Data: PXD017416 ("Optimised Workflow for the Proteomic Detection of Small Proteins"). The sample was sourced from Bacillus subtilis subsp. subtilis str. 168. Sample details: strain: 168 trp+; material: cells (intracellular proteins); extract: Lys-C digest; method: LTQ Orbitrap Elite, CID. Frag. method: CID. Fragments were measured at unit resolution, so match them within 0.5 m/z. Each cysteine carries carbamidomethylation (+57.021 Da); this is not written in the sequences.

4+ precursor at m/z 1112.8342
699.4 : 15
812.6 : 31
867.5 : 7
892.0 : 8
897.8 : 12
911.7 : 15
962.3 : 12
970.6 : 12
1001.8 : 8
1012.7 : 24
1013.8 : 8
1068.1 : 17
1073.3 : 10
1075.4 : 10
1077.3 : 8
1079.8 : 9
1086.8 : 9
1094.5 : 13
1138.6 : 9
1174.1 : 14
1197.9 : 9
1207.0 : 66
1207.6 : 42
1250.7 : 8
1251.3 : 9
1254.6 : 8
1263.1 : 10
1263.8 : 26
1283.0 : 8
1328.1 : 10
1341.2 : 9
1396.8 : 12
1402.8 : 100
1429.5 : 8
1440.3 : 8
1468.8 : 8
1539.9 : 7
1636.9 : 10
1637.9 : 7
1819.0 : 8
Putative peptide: PETIDQTNASVSQSQQDLIDQLLKPEVQESLTVLVDQLPK at M+1 (prob. 0.55)
Observed mass: 4447.308 Da (M+1 peak)
Assigned peaks: 699.4: y6, 812.6: y7, 911.7: y8, 962.3: y17^2, 970.6: b9, 1012.7: y9, 1013.8: y9+i, 1075.4: y19^2, 1077.3: b20-18^2, 1138.6: b11-18, 1197.9: b22-18^2, 1207.0: b22^2, 1263.1: b23^2, 1440.3: b26^2